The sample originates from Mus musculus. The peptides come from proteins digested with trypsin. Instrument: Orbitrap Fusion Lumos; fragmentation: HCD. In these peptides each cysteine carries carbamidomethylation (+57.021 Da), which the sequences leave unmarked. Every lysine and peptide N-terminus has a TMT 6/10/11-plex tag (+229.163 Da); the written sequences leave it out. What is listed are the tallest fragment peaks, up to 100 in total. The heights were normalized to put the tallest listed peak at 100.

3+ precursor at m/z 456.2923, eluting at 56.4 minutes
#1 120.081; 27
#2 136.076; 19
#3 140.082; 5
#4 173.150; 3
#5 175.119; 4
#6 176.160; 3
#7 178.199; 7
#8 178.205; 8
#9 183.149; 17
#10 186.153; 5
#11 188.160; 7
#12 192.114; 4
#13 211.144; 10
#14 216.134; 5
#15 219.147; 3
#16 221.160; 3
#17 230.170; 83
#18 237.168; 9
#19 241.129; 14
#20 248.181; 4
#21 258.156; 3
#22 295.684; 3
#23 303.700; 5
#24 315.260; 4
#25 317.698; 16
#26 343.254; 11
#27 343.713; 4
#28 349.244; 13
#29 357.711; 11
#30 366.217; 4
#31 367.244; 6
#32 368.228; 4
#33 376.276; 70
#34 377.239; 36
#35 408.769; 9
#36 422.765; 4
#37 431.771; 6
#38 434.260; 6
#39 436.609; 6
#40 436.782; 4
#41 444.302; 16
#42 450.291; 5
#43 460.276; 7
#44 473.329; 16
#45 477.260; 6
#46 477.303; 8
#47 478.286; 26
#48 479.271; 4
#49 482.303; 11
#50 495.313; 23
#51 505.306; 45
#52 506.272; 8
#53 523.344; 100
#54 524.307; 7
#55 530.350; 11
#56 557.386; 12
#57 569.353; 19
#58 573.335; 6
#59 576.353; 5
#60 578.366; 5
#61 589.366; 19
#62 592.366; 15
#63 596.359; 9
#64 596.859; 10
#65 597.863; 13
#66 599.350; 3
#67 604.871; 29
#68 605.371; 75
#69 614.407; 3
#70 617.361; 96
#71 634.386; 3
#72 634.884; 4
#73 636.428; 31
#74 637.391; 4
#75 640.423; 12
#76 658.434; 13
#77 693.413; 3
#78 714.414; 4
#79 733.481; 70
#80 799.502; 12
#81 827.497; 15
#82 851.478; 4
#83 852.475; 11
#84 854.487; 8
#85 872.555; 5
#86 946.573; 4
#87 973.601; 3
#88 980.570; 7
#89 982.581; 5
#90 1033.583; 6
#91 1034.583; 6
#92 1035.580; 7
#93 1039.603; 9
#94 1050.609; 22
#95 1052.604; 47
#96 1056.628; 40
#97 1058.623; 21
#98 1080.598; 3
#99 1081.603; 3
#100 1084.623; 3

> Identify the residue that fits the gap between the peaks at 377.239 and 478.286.
With a residue mass of 101.048, threonine (T) matches the gap of 101.047.

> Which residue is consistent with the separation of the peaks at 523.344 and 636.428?
For a gap of 113.084, the match is leucine or isoleucine (L/I), with residue mass 113.084.

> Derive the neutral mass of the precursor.
1365.855 Da, calculated as (m/z − 1.00728) × 3.

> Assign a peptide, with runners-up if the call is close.
FTRPLFK
Assignment confidence: 99%

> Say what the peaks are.
120.081 Imm-F, 230.170 intact tag, 317.698 b3++, 349.244 a1, 357.711 b4-NH3++, 367.244 y4++, 376.276 y1, 377.239 b1, 422.765 b5++, 436.782 y5-NH3++, 450.291 parent-H2O+++, 460.276 b2-H2O, 478.286 b2, 523.344 y2, 617.361 b3-NH3, 634.386 b3, 636.428 y3, 714.414 b4-NH3, 733.481 y4, 827.497 b5-NH3, 872.555 y5-NH3

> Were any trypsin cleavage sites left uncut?
No missed cleavages.

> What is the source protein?
Leukotriene A-4 hydrolase (Lta4h, P24527), residues 567 to 573.